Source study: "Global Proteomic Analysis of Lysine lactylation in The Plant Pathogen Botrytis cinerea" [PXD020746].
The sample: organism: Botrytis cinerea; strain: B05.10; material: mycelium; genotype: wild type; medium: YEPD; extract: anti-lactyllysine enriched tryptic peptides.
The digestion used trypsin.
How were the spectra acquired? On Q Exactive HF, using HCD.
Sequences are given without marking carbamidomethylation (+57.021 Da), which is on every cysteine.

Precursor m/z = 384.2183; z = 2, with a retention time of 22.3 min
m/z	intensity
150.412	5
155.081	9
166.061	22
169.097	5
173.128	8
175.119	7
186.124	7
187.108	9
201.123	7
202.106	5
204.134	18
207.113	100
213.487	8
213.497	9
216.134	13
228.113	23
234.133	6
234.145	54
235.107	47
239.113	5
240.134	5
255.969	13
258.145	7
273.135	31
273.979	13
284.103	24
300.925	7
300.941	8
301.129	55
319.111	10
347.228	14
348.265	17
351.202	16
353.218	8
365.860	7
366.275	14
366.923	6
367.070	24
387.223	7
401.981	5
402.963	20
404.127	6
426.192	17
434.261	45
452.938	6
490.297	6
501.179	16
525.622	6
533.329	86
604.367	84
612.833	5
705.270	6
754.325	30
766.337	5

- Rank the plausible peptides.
    YAVSISK (98%)

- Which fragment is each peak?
  int(VS-H2O) 169.10
int(SI-CO) 173.13
int(VS) 187.11
int(SI) 201.12
a2 207.11
y2-H2O 216.13
y2 234.15
b2 235.11
int(AVS-H2O) 240.13
int(AVS) 258.15
y3 347.23
int(VSIS) 387.22
y4 434.26
y5 533.33
y6 604.37

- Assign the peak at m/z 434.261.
  m/z 434.261 = y4; the last 4 residues (SISK), charge 1+.

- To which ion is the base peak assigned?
  m/z 207.113 = a2; the first 2 residues (YA), charge 1+, minus CO.

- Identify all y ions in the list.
  y2, y3, y4, y5 and y6.

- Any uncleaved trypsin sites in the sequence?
  The peptide contains none.